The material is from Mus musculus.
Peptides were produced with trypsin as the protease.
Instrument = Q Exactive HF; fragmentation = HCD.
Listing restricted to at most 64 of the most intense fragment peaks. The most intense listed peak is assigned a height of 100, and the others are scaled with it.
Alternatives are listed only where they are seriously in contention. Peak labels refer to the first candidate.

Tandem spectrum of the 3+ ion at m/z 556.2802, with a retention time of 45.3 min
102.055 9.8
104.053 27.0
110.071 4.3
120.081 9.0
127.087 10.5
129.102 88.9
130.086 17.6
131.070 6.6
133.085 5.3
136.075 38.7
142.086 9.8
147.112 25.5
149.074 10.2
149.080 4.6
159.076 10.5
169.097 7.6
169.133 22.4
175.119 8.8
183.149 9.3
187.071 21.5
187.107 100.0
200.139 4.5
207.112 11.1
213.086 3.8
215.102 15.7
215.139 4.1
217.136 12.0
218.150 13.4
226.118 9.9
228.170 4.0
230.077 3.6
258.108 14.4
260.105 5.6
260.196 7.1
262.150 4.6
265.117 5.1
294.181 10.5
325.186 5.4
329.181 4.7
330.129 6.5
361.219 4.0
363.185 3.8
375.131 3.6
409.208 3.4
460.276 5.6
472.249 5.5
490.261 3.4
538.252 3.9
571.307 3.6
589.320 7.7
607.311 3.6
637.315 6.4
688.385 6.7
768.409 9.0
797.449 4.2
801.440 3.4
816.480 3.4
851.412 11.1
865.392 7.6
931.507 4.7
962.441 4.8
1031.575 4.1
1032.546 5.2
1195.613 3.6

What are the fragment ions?
- imm(E), 102.055
- y1-H2O, 129.102
- y1-NH3, 130.086
- imm(Y), 136.075
- y1, 147.112
- a2, 187.107
- y2-H2O, 200.139
- b2, 215.102
- y2, 218.150
- DAA internal, 258.108
- y3-H2O, 329.181
- b3, 330.129
- y4, 460.276
- y5-H2O, 571.307
- y5, 589.320
- y6, 688.385
- y7, 816.480
- y8, 931.507
- y9, 1032.546
- y10, 1195.613

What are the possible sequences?
1. DVDAAYTN[+0.9840]KVELEAK: 0.85
2. DVDAAYTNKVELEAK with an M+1 precursor: 0.10
Either deamidation, or the instrument picked a heavier isotope.

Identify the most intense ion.
m/z 187.107 = a2; the first 2 residues (DV), charge 1+, minus CO.

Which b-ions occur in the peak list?
b2 and b3.